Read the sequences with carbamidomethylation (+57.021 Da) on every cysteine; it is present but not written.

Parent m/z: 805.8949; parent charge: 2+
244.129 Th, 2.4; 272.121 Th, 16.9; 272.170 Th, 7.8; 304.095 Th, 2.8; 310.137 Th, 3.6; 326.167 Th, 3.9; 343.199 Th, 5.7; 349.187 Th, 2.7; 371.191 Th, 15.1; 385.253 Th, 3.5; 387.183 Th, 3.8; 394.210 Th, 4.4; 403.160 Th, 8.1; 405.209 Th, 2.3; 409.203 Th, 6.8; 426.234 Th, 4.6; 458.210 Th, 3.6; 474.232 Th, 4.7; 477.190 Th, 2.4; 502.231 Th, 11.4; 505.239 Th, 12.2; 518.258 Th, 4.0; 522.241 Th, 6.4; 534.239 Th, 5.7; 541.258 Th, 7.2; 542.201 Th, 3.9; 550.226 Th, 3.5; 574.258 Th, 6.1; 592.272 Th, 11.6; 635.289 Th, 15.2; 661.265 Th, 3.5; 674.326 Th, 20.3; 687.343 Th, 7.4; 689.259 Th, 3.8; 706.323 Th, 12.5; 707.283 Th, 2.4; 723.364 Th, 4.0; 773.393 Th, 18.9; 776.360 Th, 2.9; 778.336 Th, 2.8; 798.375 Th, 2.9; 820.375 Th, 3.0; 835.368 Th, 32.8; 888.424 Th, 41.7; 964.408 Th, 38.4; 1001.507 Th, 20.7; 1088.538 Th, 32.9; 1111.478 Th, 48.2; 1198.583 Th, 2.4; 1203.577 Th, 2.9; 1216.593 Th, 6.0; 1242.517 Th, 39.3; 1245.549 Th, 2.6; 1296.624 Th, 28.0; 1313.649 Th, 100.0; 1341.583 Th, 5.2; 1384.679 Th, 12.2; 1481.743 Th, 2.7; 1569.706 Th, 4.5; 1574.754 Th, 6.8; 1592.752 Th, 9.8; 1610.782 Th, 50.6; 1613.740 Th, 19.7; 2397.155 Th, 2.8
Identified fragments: y11 (1313.649); precursor (1610.782); y7 (888.424); y9 (1088.538); y11-17 (1296.624); y8 (1001.507); y5 (674.326); y6 (773.393); y12 (1384.679); b5-18 (505.239); b6-18 (592.272); internal VCEL (502.231); internal CEL (403.160); y2 (272.170); internal PQSID (541.258); y10 (1216.593); internal PQSI (426.234); internal PAPQ (394.210); b7 (723.364); y3 (385.253); b8-18 (820.375); y13 (1481.743); y10-18 (1198.583)
Match: EPAPQSIDVCELPR
Est. probability: 99%
Modifications: only the fixed ones
Formula: C68H111N19O24S
Precursor mass error: -1.1 ppm
Intensity explained: 53%
Protein match: Tektin-4 (Tekt4, Q149S1)
Residues: 11-24
Protein's organism: Mus musculus
Observed mass: 1609.775 Da
Residues the ladder does not order: C10-E11, P13-R14

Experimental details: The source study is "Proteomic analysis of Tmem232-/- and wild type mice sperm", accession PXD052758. Sample origin: Mus musculus. The study asks how loss of the transmembrane protein TMEM232 causes immotile, malformed sperm and male infertility in mice. Sperm from caudal epididymides of three Tmem232 knockout and three wild-type adult mice were compared by TMT-labelled quantitative proteomics. Experimental condition: material: sperm from caudal epididymis; time: 8 weeks old; multiplexed genotypes: Tmem232 knockout and wild type. The protein sample was treated with trypsin for digestion. Spectrometer: timsTOF Pro. Charge deconvolution was applied to those fragments whose charge was readable.